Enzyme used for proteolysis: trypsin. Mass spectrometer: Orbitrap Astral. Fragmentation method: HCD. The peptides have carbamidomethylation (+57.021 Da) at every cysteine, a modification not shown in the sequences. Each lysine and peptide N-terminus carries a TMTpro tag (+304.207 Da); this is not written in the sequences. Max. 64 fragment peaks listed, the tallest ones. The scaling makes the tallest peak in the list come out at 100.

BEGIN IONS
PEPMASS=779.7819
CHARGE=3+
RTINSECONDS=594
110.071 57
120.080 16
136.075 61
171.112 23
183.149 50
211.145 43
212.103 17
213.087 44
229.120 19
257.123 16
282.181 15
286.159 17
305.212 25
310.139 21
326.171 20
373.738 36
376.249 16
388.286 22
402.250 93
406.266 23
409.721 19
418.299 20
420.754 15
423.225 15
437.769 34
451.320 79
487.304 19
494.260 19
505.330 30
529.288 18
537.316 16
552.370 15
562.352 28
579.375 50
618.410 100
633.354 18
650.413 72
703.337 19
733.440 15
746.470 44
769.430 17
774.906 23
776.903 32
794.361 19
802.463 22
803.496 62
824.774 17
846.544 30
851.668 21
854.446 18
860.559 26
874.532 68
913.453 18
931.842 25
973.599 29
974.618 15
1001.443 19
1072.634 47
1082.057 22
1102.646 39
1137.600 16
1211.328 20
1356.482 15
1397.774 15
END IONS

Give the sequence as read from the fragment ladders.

The precursor is at m/z 779.7819, its charge is 3+, and its neutral mass is 2336.324 Da.

y series (read from the C-terminus; start 19.018, water plus a proton):
y1 451.320: +432.302 = K(+304.21)
y2 579.375: +128.055 = Q
y3 650.413: +71.038 = A
y5 860.559: +210.146 = a gap consistent with L/I + P
y7 1072.634: +212.075 = a gap consistent with D + P
From the final y ion to the whole peptide (MH+): 1264.70 = residues left unassigned

Series: b; read from: N-terminus; start: a proton (1.007):
b1 406.266: +405.259 = T with the terminal +304.21
b2 505.330: +99.064 = V
b3 618.410: +113.080 = L/I
b4 746.470: +128.060 = Q
b5 803.496: +57.026 = G
b6 874.532: +71.036 = A
b7 973.599: +99.067 = V
b8 1102.646: +129.047 = E

b 1102.646 plus y 1072.634 differs from the neutral mass plus two protons by 163.06 = Y

Sequence with mass gaps: TVLQGAVEY[212.075 Da][210.146 Da]AQK. Each L may be isoleucine.

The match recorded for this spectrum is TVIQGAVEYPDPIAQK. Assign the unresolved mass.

PD weighs 212.080, for the gap of 212.075.
PI weighs 210.137, for the gap of 210.146.
Peptide mass: 2336.324 Da (calculated).

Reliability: secure, 99%
Identified fragments: 451.320: y(1) | 579.375: y(2) | 650.413: y(3) | 860.559: y(5) | 1072.634: y(7) | 406.266: b(1) | 505.330: b(2) | 618.410: b(3) | 746.470: b(4) | 803.496: b(5) | 874.532: b(6) | 973.599: b(7) | 1102.646: b(8) | 562.352: y(2)-NH3 | 373.738: y(4)-NH3(2+) | 171.112: AV internal | 183.149: PI-CO internal | 211.145: PI internal | 213.087: PD internal | 229.120: VE internal | 257.123: QGA internal | 282.181: PIA internal | 310.139: PDP internal | 326.171: DPI internal | 423.225: PDPI internal | 494.260: PDPIA internal | 136.075: immonium Y | 305.212: cleaved tag